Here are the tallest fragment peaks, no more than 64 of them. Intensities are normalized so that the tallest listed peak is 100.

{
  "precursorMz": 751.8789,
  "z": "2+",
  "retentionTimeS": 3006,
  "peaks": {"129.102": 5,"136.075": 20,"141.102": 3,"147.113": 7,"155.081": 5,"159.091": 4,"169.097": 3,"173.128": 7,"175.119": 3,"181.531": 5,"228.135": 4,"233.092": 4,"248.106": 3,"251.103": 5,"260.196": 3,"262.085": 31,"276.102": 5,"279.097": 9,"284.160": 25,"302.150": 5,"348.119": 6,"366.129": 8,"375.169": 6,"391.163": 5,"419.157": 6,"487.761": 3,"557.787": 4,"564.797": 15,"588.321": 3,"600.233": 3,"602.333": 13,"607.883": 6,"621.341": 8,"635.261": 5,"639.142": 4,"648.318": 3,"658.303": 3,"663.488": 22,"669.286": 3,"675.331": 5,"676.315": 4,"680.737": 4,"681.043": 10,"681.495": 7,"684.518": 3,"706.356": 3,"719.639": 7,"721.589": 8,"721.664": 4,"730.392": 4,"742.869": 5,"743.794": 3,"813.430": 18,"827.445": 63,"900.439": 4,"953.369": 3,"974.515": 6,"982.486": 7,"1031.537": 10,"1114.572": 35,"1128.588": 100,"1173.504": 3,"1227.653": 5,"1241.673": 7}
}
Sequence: TC(cam)LPGFPGAPC(pam)AIK (prob. 0.70)
Neutral mass: 1501.743 Da
Interpreted peaks: 1128.59: y11, 827.45: y8, 262.09: b2, 564.80: y11^2, 602.33: y5, 1031.54: y10, 621.34: y12^2, 147.11: y1, 1241.67: y12, 375.17: b3, 974.52: y9, 302.15: PGF internal, 129.10: y1-H2O, 742.87: precursor-H2O^2, 155.08: PG internal, 676.32: b6, 730.39: y7, 487.76: y9^2, 169.10: AP internal, 648.32: a6, 658.30: b6-H2O, 260.20: y2, 141.10: AP-CO internal

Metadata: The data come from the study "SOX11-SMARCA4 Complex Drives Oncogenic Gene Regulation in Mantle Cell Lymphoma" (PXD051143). The sample is from Homo sapiens. The sample was digested using trypsin. Instrument: Orbitrap Fusion Lumos, HCD.